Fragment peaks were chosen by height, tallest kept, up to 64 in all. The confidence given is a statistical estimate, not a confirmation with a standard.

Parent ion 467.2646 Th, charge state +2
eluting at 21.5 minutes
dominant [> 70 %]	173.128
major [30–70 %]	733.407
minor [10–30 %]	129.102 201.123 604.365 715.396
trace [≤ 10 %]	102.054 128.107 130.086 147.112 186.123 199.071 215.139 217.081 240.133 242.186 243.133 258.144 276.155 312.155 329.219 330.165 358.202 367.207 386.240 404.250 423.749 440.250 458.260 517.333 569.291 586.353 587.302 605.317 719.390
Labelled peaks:
mz,ion
147.112,y1 +K
276.155,y2 +E
404.250,y3 +K
517.333,y4 +L
604.365,y5 +S
733.407,y6 +E
367.207,y6²⁺
423.749,y7²⁺ +L
201.123,b2 +SL
330.165,b3 +E
129.102,y1-H2O
130.086,y1-NH3
258.144,y2-H2O
386.240,y3-H2O
586.353,y5-H2O
715.396,y6-H2O
358.202,y6-H2O²⁺
312.155,b3-H2O
173.128,a2
458.260,precursor-H2O²⁺
199.071,ES-H2O internal
215.139,LE-CO internal
217.081,ES internal
242.186,LK internal
243.133,LE internal
329.219,SLK internal
102.054,immonium E
Best hit: SLESLKEK
Posterior probability: 99%
Calculated mass: 932.5179 Da
Mass error: -3.4 ppm
Share of listed intensity explained: 92%
Cleavages seen: 7 of 7
Protein: OmpA/MotB domain protein (Fjoh_2921, A5FFS2)
Order not shown by the fragments: none

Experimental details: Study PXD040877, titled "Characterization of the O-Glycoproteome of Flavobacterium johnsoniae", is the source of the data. Sample from Flavobacterium johnsoniae UW101. Experimental condition: strain: UW101; extract: SDS-PAGE gel bands, trypsin digest. Digestion was done with trypsin. Spectra from Orbitrap Fusion Lumos.